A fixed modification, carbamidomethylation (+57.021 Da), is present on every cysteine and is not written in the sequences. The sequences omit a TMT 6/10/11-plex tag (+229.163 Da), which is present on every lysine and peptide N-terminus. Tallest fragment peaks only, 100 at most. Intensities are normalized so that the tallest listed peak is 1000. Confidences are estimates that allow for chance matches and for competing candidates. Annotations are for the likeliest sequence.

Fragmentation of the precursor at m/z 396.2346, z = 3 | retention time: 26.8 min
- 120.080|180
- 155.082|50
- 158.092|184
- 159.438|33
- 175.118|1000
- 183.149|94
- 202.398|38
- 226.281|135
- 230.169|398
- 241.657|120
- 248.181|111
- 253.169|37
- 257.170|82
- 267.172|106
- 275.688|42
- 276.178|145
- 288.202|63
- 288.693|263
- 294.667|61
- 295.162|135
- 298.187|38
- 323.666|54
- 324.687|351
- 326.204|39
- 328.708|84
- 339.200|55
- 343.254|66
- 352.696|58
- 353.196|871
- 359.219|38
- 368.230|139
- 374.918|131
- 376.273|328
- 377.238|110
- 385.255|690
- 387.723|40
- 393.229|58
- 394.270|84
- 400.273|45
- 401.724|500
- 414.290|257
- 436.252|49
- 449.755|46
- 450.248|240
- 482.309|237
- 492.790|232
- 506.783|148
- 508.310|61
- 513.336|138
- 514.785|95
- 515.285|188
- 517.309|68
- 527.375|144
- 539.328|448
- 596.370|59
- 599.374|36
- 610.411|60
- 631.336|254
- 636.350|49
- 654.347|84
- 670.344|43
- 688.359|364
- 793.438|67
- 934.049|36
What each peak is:
175.118  y_1
288.202  y_2
385.255  y_3
482.309  y_4
241.657  y_4^2
539.328  y_5
654.347  y_6
377.238  b_1
267.172  b_2^2
324.687  b_3^2
353.196  b_4^2
401.724  b_5^2
450.248  b_6^2
158.092  y_1-17
368.230  y_3-17
636.350  y_6-18
793.438  y_7-17
631.336  b_3-17
688.359  b_4-17
155.082  internal GP
120.080  immonium F
230.169  whole tag
Peptide: FRDGPPLR (confidence 0.99)
Chemical formula: C51[13C]4H88N15[15N]O13 | Theoretical neutral mass: 1185.6821 Da | Precursor error: -0.1 ppm | Share of listed intensity explained: 62% | Backbone bonds with an ion: 7 of 7 | Organism: Homo sapiens | Measured neutral mass: 1185.682 Da | Residues the ladder does not order: none

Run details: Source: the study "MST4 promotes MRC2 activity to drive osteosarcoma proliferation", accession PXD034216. Sample source (organism): Homo sapiens. Experimental condition: strain: SaOS-2; material: osteosarcoma cells; tmt mix: MST4 overexpression and empty vector control, three replicates each. The protease here was trypsin. Which instrument and fragmentation? Orbitrap Fusion and HCD.